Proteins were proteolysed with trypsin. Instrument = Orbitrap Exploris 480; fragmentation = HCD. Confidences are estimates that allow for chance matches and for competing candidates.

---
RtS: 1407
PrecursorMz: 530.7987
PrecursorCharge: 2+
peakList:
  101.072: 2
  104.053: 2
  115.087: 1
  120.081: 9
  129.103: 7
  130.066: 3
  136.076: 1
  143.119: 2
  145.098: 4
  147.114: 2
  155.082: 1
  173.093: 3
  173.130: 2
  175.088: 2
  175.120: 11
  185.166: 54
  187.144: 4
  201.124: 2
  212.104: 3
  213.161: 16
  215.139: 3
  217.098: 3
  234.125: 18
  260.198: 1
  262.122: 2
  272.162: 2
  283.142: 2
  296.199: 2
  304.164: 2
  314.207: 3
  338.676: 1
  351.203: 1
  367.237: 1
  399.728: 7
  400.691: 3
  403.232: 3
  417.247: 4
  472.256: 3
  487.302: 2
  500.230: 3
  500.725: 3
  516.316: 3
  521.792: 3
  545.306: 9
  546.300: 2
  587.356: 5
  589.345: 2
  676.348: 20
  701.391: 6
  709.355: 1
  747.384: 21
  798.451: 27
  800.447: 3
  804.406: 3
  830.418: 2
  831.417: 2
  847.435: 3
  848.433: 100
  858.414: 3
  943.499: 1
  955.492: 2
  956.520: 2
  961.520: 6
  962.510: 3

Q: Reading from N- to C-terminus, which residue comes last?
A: R, arginine.

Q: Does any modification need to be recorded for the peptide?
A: No, there is none to report.

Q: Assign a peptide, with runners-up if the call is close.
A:
* VITAMQLER, confident

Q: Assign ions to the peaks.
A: imm(Q) 101.07 | imm(M) 104.05 | int TA-CO 145.10 | int TA-H2O 155.08 | int TA 173.09 | y1 175.12 | a2 185.17 | int IT-CO 187.14 | b2 213.16 | int IT 215.14 | b3-H2O 296.20 | y2 304.16 | b3 314.21 | y5^2+ 338.68 | b4-H2O 367.24 | y3 417.25 | y8-H2O^2+ 472.26 | parent-H2O^2+ 521.79 | y4 545.31 | y5 676.35 | y6 747.38 | y7-H2O 830.42 | y7 848.43 | y8-H2O 943.50 | y8 961.52

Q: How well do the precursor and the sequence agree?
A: That is an error of +7.7 ppm, since the calculated m/z is 530.7946.

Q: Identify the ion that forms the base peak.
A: The ion y7 gives the peak at m/z 848.433; it corresponds to the last 7 residues (TAMQLER), charge 1+.

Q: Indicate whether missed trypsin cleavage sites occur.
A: The peptide contains none.